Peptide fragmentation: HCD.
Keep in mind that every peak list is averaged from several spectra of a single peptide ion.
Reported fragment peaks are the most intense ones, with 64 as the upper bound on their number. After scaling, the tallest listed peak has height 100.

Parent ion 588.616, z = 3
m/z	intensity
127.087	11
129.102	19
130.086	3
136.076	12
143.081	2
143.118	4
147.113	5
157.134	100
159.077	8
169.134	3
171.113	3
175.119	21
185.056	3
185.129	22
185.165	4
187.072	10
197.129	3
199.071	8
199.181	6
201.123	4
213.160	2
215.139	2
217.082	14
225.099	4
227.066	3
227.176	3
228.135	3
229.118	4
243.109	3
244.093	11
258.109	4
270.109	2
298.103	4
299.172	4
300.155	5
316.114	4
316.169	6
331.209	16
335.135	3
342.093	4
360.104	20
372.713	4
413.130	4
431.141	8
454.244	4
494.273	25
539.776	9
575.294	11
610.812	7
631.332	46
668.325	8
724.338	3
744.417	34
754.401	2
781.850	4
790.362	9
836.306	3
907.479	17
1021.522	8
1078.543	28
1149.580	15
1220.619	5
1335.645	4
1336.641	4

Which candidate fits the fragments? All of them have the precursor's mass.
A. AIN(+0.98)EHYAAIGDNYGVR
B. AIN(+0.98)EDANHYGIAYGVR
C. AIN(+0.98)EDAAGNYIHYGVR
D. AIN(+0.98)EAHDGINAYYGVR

Option C. Matches (b and y ions) = 8 for A, 12 for B, 21 for C and 8 for D.

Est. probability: 99%
Peak assignments: 136.076 Y immonium; 143.081 int. AA; 157.134 a2; 159.077 int. DA-CO; 175.119 y1; 185.129 b2; 187.072 int. DA; 201.123 int. IN(+0.98)-CO; 229.118 int. IN(+0.98); 243.109 int. AGN; 258.109 int. DAA; 298.103 int. EDA-H2O; 300.155 b3; 316.114 int. EDA; 316.169 y5++; 331.209 y3; 335.135 int. GNY; 342.093 int. N(+0.98)ED-H2O; 360.104 int. N(+0.98)ED; 372.713 y6++; 431.141 int. N(+0.98)EDA; 454.244 y7++; 494.273 y4; 539.776 y9++; 575.294 y10++; 610.812 y11++; 631.332 y5; 668.325 y12++; 724.338 y13-NH3++; 744.417 y6; 781.850 y14-NH3++; 790.362 y14++; 907.479 y7; 1021.522 y8; 1078.543 y9; 1149.580 y10; 1220.619 y11; 1335.645 y12; 1336.641 y12 isotope